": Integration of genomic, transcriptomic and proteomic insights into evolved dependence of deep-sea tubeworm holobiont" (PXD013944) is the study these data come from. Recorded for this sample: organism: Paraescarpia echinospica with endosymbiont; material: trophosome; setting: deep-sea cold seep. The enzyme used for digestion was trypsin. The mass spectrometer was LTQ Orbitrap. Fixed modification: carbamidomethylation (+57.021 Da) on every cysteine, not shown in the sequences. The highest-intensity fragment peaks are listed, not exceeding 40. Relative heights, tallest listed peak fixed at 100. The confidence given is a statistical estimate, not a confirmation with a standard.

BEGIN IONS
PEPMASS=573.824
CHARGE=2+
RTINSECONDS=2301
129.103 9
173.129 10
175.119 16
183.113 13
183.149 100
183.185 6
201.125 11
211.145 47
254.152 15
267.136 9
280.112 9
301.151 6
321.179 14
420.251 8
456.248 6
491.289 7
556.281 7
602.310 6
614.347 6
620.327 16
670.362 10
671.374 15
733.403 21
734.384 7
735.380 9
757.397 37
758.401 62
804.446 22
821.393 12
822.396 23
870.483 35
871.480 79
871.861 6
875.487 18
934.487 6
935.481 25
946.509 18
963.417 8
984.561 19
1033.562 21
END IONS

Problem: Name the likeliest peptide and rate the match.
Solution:
#1 LSAAAIEAVSSK | very strong

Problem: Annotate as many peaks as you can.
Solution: 804.446 = y8, 733.403 = y7, 1033.562 = y11, 875.487 = y9, 946.509 = y10, 620.327 = y6, 254.152 = b3-18, 321.179 = y3, 183.113 = b2-18, 201.125 = b2, 173.129 = a2, 129.103 = y1-18, 420.251 = y4, 491.289 = y5, 301.151 = internal SAAA, 602.310 = y6-18

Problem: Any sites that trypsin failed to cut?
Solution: Missed cleavages: none.

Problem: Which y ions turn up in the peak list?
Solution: y3, y4, y5, y6, y7, y8, y9, y10 and y11.

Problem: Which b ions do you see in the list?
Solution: b2.

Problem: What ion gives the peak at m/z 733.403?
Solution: Ion y7 is the peak at m/z 733.403: the last 7 residues (IEAVSSK), charge 1+.